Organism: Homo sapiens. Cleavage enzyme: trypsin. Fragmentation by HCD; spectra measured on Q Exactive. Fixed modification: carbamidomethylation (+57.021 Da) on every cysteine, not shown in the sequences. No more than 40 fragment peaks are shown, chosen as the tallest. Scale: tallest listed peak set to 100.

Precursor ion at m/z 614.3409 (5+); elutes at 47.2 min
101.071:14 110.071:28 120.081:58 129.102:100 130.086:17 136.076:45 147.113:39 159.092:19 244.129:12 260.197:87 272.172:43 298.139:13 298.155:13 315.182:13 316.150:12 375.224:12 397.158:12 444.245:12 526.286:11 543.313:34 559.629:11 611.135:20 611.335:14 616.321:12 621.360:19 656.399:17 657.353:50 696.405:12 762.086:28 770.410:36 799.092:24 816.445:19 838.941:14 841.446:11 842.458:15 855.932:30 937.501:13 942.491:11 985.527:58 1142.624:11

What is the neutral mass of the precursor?
The neutral mass is 3066.668 Da, from (m/z − 1.00728) × 5.

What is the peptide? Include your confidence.
* KDSLVLQWKPPVHSGRTPVTGYFVDLK - 0.99

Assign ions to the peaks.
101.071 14 Imm-Q
110.071 28 Imm-H
120.081 58 Imm-F
129.102 100 y1-H2O
130.086 17 y1-NH3
136.076 45 Imm-Y
147.113 39 y1
159.092 19 Imm-W
244.129 12 b2
260.197 87 y2
272.172 43 ?
298.139 13 int. DSL-H2O
298.155 13 ?
315.182 13 int. WK
316.150 12 int. DSL
375.224 12 y3
397.158 12 ?
444.245 12 b4
526.286 11 b5-NH3
543.313 34 b5
559.629 11 y15^3
611.135 20 ?
611.335 14 y11-H2O^2
616.321 12 ?
621.360 19 y5
656.399 17 b6
657.353 50 y18^3
696.405 12 b12^2
762.086 28 b21^3
770.410 36 y14^2
799.092 24 ?
816.445 19 b22^3
838.941 14 y15^2
841.446 11 y7
842.458 15 y22^3
855.932 30 ?
937.501 13 ?
942.491 11 y8
985.527 58 y18^2
1142.624 11 b21^2